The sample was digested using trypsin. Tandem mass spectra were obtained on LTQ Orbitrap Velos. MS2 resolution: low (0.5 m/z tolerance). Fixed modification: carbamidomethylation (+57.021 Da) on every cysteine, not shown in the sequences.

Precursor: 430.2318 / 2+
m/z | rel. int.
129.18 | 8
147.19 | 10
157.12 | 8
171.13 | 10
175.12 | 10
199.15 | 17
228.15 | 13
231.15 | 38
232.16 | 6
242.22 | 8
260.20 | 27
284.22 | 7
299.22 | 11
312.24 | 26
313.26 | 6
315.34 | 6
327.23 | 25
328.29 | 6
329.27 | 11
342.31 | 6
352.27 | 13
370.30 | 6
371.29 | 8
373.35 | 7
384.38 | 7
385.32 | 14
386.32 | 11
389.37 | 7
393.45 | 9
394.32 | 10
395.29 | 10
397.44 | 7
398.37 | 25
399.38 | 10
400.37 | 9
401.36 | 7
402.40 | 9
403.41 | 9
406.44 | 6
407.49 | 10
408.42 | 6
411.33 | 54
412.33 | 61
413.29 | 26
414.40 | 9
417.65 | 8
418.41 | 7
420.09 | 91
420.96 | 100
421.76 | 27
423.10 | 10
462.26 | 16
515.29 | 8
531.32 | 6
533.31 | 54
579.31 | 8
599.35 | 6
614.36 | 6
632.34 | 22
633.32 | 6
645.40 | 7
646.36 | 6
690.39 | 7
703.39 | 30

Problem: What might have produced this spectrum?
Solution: GVAVADTAR - near certain

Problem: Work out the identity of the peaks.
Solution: 175.12 (y1) | 462.26 (y4) | 533.31 (y5) | 632.34 (y6) | 703.39 (y7) | 352.27 (y7(2+)) | 228.15 (b3) | 327.23 (b4) | 398.37 (b5) | 515.29 (y5-H2O) | 129.18 (a2) | 299.22 (a4) | 370.30 (a5) | 420.96 (parent-H2O(2+)) | 633.32 (y6+i)

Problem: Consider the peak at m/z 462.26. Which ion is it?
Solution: The ion at m/z 462.26 is y4, corresponding to the last 4 residues (DTAR), charge 1+.

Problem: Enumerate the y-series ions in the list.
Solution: y1, y4, y5, y6 and y7.

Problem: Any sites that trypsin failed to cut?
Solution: Missed sites: 0.